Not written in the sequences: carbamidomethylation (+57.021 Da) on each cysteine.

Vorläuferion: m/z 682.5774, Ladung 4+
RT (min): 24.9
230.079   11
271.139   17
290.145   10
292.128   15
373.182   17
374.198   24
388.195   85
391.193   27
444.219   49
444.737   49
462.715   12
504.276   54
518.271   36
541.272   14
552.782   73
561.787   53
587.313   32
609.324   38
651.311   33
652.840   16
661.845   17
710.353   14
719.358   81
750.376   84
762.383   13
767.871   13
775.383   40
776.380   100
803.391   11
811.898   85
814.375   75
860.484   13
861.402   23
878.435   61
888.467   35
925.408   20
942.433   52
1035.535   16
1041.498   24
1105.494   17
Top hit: RSEAPPHIFSISDNAYQYM[Oxidation]LTDR, probability 99%
Molecular formula: C119H179N33O39S; Monoisotopic mass: 2726.2759 Da; Error: +1.7 ppm; Explained intensity: 95%; Cleavages seen: 17 of 22; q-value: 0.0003; Residues the ladder does not order: R1-E3, P6-H7, I11-S12, D22-R23
Identified fragments:
- DN internal, 230.08
- b5++, 271.14
- y2+, 290.15
- YQ internal, 292.13
- b3+, 373.18
- b7++, 388.20
- y3+, 391.19
- b4+, 444.22
- b8++, 444.74
- y7-H2O++, 462.72
- y4+, 504.28
- b9++, 518.27
- b5+, 541.27
- b10-H2O++, 552.78
- b10++, 561.79
- y5-CH4SO+, 587.31
- b11-H2O++, 609.32
- y5+, 651.31
- b12-H2O++, 652.84
- b12++, 661.85
- b13-H2O++, 710.35
- b13++, 719.36
- y6-CH4SO+, 750.38
- b14-NH3++, 767.87
- b7+, 775.38
- b14++, 776.38
- b15-NH3++, 803.39
- b15++, 811.90
- y6+, 814.38
- y7-CH4SO+, 878.44
- b8+, 888.47
- y7-NH3+, 925.41
- y7+, 942.43
- b9+, 1035.54
- y8-CH4SO+, 1041.50
- y8+, 1105.49

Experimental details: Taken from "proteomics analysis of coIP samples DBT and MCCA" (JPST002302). Sample species: Mus musculus. The sample: treatment: anti-MCCA antibody pull-down. Cleaved with trypsin. The peptide ions were fragmented by HCD; the mass spectrometer was Q Exactive.